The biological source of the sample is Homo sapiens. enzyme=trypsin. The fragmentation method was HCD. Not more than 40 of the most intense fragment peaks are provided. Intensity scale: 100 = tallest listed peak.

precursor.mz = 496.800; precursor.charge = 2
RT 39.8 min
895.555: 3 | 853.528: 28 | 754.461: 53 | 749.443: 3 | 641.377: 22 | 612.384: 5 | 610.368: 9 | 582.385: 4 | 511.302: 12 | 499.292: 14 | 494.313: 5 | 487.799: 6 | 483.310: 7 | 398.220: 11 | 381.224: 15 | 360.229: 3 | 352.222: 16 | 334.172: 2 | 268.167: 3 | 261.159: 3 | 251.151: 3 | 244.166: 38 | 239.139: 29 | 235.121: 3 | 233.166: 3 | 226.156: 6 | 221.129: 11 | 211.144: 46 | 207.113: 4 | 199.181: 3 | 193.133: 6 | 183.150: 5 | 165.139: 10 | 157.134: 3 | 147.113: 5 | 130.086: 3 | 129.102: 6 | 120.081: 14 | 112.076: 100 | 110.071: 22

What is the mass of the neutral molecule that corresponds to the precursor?
Neutral mass: 991.585 Da; formula: (m/z − 1.00728) × 2.

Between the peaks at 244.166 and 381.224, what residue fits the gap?
The gap amounts to 137.058; the matching residue is histidine (H) at residue mass 137.059.

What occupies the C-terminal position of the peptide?
It is lysine (K).

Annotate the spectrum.
| m/z | ion |
|---|---|
| 112.08 | a1 |
| 754.46 | y6 |
| 211.14 | a2 |
| 244.17 | y2 |
| 239.14 | b2 |
| 853.53 | y7 |
| 110.07 | immonium H |
| 641.38 | y5 |
| 352.22 | b3 |
| 381.22 | y3 |
| 120.08 | immonium F |
| 499.29 | b4 |
| 511.30 | internal IFLH |
| 221.13 | b2-H2O |
| 398.22 | internal FLH |
| 129.10 | y1-H2O |
| 226.16 | y2-H2O |
| 487.80 | parent-H2O++ |
| 147.11 | y1 |
| 494.31 | y4 |
| 261.16 | internal IF |
| 130.09 | y1-NH3 |
| 360.23 | internal VIF |
| 233.17 | internal IF-CO |
| 251.15 | internal LH |
| 235.12 | internal HP |

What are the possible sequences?
(+42.01)-PVIFLHPK (0.99)

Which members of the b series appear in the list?
b2, b3 and b4.

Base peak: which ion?
Assignment for m/z 112.076: a1, i.e. the first residue (P), charge 1+, minus CO.